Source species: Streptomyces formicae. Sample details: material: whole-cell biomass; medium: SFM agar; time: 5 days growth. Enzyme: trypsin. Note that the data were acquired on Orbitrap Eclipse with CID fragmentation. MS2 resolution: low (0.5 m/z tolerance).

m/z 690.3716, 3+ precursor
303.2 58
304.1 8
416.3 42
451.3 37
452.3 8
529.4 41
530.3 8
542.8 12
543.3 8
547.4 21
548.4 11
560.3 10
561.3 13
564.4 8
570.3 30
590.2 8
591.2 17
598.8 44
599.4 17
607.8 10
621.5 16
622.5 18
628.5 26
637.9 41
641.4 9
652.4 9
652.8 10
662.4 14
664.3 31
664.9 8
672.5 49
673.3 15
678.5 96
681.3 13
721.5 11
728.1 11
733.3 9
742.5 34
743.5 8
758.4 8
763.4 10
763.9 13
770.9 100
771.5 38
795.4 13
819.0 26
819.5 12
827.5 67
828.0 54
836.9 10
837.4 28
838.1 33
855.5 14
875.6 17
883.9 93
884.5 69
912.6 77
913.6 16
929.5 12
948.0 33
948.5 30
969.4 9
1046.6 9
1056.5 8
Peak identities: 303.2 is y3 +GAR; 416.3 is y4 +L; 529.4 is y5 +L; 628.5 is y6 +V; 742.5 is y7 +N; 855.5 is y8 +L; 547.4 is b2 +[TMTpro]-LE; 969.4 is b5 +FC[Carbamidomethyl]D; 1056.5 is b6 +S; 607.8 is b8++ +TG; 664.3 is b9++ +L; 721.5 is b10++ +N; 770.9 is b11++ +V; 827.5 is b12++ +L; 883.9 is b13++ +L; 948.0 is b15++ +GA; 598.8 is b8-H2O++; 912.6 is y9 or b14++; 530.3 is y5 M+1; 743.5 is y7 M+1
ID: [TMTpro]-LEFC[Carbamidomethyl]DSTGLNVLLGAR (0.99)
Formula: C84[13C]7H150N22[15N]2O28S | Monoisotopic mass: 2068.0948 Da | Error: -0.9 ppm | Share of listed intensity explained: 45% | Cleavages seen: 10 of 15 | Neutral mass: 2068.093 Da